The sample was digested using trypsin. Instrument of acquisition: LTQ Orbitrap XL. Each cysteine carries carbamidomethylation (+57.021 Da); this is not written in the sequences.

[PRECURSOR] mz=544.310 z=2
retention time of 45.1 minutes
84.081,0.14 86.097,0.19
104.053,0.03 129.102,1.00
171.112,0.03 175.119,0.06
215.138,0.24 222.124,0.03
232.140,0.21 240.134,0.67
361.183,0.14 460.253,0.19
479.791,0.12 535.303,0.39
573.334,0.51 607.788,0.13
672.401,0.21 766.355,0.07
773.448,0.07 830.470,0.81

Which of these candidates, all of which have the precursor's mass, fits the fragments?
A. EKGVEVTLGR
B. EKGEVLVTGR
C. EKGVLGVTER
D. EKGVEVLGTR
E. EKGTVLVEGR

Best fit: E

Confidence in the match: confident, 99%
Fragment assignments:
| m/z | ion |
|---|---|
| 175.12 | y1 |
| 232.14 | y2 |
| 361.18 | y3 |
| 460.25 | y4 |
| 573.33 | y5 |
| 672.40 | y6 |
| 773.45 | y7 |
| 830.47 | y8 |
| 479.79 | y9++ |
| 240.13 | b2-H2O |
| 535.30 | prec-H2O++ |
| 84.08 | immonium K-NH3 |
| 86.10 | immonium L/I |